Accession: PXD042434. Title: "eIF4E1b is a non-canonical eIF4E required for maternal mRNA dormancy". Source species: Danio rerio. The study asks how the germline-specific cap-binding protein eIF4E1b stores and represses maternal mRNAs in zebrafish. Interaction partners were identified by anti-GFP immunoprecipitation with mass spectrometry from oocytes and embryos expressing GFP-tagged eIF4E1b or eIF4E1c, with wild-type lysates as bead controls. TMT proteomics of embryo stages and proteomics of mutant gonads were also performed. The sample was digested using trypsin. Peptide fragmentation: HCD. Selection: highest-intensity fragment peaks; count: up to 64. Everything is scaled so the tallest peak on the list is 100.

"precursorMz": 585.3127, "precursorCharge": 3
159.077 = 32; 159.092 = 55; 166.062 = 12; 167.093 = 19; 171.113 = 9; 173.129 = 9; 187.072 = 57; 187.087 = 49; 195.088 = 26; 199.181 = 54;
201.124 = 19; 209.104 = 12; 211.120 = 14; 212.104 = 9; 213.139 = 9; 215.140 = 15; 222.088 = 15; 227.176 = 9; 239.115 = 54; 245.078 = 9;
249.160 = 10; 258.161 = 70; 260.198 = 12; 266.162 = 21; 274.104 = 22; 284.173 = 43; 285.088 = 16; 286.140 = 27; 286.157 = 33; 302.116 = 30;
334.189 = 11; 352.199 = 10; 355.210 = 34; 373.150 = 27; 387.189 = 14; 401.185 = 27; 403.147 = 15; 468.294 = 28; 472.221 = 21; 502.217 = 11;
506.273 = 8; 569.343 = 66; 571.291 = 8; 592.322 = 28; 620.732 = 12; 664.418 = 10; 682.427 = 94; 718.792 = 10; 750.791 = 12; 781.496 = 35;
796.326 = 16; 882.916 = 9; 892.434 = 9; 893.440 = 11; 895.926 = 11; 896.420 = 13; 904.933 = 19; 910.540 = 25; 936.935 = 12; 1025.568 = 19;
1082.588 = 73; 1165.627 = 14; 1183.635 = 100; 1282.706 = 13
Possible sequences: {"VWDAVTGDEVLTLAHK": "secure"}
Modifications: none; Calculated mass: 1752.9046 Da; Mass error: +6.6 ppm; Cleavages seen: 13 of 15; Protein: Serine-threonine kinase receptor-associated protein (strap, Q7ZW92); Protein's organism: Danio rerio; Residues whose order the peaks leave open: V1-W2, H15-K16
Explained peaks:
| m/z | ion |
|---|---|
| 1183.64 | y(11) |
| 682.43 | y(6) |
| 1082.59 | y(10) |
| 258.16 | a(2) |
| 569.34 | y(5) |
| 187.07 | DA internal |
| 159.09 | Imm-W |
| 284.17 | y(2) |
| 781.50 | y(7) |
| 355.21 | y(3) |
| 286.16 | b(2) |
| 159.08 | TG internal |
| 302.12 | WD internal |
| 592.32 | y(11)(2+) |
| 468.29 | y(4) |
| 286.14 | DAV internal |
| 373.15 | WDA internal |
| 401.19 | b(3) |
| 910.54 | y(8) |
| 274.10 | TGD internal |
| 266.16 | y(2)-H2O |
| 472.22 | b(4) |
| 201.12 | VT internal |
| 1025.57 | y(9) |
| 403.15 | TGDE internal |
| 215.14 | LT internal |
| 1165.63 | y(11)-H2O |
| 387.19 | DAVT internal |
| 1282.71 | y(12) |
| 209.10 | AH internal |
| 664.42 | y(6)-H2O |
| 245.08 | DE internal |
| 171.11 | AV internal |
| 173.13 | VT-CO internal |
| 571.29 | b(5) |